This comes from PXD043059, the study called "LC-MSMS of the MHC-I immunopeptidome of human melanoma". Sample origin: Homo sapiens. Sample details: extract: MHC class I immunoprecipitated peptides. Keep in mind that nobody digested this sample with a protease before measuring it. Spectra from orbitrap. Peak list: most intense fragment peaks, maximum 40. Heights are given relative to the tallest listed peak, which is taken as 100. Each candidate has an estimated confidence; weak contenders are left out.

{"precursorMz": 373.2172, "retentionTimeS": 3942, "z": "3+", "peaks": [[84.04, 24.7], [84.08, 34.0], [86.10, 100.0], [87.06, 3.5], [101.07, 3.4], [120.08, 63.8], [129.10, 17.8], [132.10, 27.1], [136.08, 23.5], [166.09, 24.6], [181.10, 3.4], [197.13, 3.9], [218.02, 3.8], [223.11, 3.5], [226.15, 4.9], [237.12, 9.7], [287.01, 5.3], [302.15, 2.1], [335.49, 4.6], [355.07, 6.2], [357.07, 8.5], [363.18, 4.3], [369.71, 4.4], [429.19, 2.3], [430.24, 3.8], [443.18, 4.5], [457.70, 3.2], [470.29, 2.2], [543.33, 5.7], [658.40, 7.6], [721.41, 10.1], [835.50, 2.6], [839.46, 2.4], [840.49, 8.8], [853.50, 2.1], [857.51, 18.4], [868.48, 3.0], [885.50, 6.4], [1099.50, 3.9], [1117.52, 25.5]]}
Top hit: KLREPNFTL
Match probability: 90%
Mods: none
Calculated monoisotopic mass: 1116.6291 Da
Share of listed intensity explained: 55%
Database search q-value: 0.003
Protein: Transmembrane protein 131 (TMEM131, Q92545)
Location: 1007-1015
Observed mass: 1116.630 Da
Explained peaks: 84.04 = imm(E-H2O), 84.08 = imm(K-NH3), 86.10 = imm(L/I), 87.06 = imm(N), 120.08 = imm(F), 132.10 = y1, 369.71 = b6^2, 721.41 = b6-NH3, 868.48 = b7-NH3, 885.50 = b7